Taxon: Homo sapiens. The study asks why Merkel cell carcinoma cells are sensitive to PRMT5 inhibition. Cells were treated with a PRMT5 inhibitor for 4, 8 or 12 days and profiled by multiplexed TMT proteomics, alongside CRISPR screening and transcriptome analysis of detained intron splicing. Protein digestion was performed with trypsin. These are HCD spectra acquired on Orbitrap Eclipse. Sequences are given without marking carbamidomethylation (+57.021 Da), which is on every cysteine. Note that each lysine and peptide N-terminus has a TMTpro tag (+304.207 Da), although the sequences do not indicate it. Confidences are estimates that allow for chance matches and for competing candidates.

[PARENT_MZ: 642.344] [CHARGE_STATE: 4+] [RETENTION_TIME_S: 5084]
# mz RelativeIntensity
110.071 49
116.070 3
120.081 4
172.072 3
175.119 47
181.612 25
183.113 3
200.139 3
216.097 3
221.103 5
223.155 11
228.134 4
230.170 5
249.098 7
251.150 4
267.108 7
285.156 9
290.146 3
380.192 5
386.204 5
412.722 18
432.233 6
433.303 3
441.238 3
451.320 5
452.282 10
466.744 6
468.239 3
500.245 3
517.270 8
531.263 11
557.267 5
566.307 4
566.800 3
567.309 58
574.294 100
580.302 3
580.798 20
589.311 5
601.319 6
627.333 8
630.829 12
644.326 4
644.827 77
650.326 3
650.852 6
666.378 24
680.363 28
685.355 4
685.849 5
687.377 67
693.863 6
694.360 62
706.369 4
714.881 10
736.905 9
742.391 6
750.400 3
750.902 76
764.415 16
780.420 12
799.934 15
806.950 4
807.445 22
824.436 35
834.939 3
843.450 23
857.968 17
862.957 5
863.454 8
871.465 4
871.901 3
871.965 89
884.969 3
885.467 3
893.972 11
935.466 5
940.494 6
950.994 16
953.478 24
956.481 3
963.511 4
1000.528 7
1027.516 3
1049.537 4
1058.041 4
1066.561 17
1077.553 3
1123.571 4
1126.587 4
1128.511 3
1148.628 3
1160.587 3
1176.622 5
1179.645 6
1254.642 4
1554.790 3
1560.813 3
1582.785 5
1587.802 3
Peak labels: none made
Sequences that fit: no reliable match
Observed mass: 2565.347 Da